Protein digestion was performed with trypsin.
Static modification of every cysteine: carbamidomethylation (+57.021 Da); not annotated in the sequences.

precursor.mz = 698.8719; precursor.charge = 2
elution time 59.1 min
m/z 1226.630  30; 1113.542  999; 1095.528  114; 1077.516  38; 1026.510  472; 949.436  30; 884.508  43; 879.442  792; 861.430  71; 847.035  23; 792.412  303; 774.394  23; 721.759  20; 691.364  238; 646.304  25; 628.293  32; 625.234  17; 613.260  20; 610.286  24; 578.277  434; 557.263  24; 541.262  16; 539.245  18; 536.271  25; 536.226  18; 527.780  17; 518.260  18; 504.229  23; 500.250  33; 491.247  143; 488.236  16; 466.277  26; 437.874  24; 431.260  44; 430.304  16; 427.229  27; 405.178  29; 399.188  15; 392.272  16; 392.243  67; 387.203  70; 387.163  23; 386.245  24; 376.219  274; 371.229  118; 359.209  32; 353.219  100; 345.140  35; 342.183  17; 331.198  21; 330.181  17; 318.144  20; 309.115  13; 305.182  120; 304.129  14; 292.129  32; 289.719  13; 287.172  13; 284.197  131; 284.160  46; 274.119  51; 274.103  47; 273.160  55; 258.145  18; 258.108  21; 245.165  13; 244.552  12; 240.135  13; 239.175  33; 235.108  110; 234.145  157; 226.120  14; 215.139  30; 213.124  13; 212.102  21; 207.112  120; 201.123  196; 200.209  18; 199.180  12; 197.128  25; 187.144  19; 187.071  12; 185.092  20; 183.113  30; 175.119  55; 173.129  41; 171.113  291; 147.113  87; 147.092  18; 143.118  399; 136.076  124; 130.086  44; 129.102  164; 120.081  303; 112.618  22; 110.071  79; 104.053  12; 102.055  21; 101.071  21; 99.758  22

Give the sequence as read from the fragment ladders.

The precursor ion (m/z 698.8719, charge 2+) has a neutral mass of 1395.729 Da.

y series, read from the C-terminus, beginning at water plus a proton (19.018):
y1 147.113: +128.095 = K
y2 234.145: +87.032 = S
y3 305.182: +71.037 = A
y4 376.219: +71.037 = A
y5 491.247: +115.028 = D
y6 578.277: +87.030 = S
y7 691.364: +113.087 = L/I
y8 792.412: +101.048 = T
y9 879.442: +87.030 = S
y10 1026.510: +147.068 = F
y11 1113.542: +87.032 = S
y12 1226.630: +113.088 = L/I
MH+ - last y ion: 170.11 = a gap, perhaps A + V, or G + L/I

In the b series, reading runs from the N-terminus and begins at a proton (1.007):
b2 171.113: +170.106 = a gap, perhaps A + V, or G + L/I
b3 284.197: +113.084 = L/I
b4 371.229: +87.032 = S

Partial sequence: <170.106>LSFSTLSDAASK. I and L are not distinguished.

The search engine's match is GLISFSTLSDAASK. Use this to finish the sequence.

170.106 = GL (calculated 170.106)
Calculated mass 1395.725 Da; observed 1395.729 Da.

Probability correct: 99%
Labelled peaks: Imm-F 120.081, y(1)-H2O+ 129.102, y(1)-NH3+ 130.086, a(2)+ 143.118, y(1)+ 147.113, b(2)+ 171.113, internal IS-CO 173.129, internal IS-H2O 183.113, internal DA 187.071, internal TL-CO 187.144, internal TL-H2O 197.128, internal IS 201.123, internal SF-CO 207.112, internal TL 215.139, y(2)+ 234.145, internal SF 235.108, internal DAA 258.108, internal SDA 274.103, b(3)+ 284.197, y(3)-H2O+ 287.172, y(3)+ 305.182, internal SDAA 345.140, b(4)-H2O+ 353.219, b(4)+ 371.229, y(4)+ 376.219, y(5)+ 491.247, y(6)+ 578.277, y(7)+ 691.364, y(8)-H2O+ 774.394, y(8)+ 792.412, y(9)-H2O+ 861.430, y(9)+ 879.442, y(10)+ 1026.510, y(11)-H2O+ 1095.528, y(11)+ 1113.542, y(12)+ 1226.630